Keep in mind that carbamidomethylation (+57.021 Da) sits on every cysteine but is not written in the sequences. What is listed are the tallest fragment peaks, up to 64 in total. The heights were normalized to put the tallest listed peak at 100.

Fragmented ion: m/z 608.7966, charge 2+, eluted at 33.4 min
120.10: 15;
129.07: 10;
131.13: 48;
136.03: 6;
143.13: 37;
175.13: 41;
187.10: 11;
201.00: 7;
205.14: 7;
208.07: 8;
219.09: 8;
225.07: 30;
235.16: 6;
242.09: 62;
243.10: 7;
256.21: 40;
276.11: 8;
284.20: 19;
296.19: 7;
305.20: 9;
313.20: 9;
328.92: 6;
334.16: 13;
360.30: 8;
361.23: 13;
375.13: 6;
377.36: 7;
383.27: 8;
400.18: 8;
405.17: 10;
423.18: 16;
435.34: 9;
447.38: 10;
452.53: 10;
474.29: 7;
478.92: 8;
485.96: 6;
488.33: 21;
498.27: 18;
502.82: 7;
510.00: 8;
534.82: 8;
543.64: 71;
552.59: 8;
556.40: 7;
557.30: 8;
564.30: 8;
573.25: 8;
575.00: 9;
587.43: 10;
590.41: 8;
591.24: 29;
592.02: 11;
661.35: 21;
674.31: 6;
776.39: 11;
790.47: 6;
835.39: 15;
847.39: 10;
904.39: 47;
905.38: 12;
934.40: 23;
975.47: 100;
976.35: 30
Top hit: LQAGGEYHWR [very high]
PTMs: none
Calculated mass: 1215.5785 Da
Error: +0.1 ppm
Share of listed intensity explained: 41%
Backbone bonds with an ion: 8 of 9
Measured neutral mass: 1215.579 Da
Order not shown by the fragments: L1-Q2
Marked peaks: y1 = 175.13; y2 = 361.23; y3 = 498.27; y4 = 661.35; y5 = 790.47; y6 = 847.39; y7 = 904.39; y8 = 975.47; y8^2 = 488.33; b2 = 242.09; b3 = 313.20; b6 = 556.40; b2-NH3 = 225.07; b3-NH3 = 296.19; Imm-Y = 136.03; y7 M+1 = 905.38; y8 M+1 = 976.35

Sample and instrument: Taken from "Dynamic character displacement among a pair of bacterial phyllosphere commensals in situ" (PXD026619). The study's record names Rhizobium sp. Leaf68 and Sphingomonas sp. Leaf257. Proteolytic enzyme: trypsin. Recorded with HCD fragmentation (instrument: Orbitrap Fusion). Fragments were measured at unit resolution, so match them within 0.5 m/z.